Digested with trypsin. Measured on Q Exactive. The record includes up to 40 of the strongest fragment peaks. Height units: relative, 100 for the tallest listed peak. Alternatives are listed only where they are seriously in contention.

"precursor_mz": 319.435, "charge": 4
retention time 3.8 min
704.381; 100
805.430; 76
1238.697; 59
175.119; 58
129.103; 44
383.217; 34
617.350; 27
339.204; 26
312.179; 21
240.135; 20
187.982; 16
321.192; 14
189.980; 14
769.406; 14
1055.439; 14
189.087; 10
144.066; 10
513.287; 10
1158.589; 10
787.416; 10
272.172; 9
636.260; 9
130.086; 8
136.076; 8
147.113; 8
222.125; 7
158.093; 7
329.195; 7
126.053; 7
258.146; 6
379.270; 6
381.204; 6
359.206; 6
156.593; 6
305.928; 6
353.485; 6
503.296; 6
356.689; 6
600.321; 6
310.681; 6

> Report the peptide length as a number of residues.
11 residues long.

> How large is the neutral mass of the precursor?
Neutral mass = 4 × (m/z − 1.00728) = 1273.711 Da.

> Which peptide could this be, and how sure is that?
EKVLTSSARQR
ID confidence: very high

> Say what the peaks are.
704.381 y6+; 805.430 y7+; 175.119 y1+; 617.350 y5+; 339.204 b3-H2O+; 240.135 b2-H2O+; 189.087 int(TS); 513.287 y4-NH3+; 787.416 y7-H2O+; 158.093 y1-NH3+; 258.146 b2+; 600.321 y5-NH3+

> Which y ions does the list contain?
y1, y5, y6 and y7.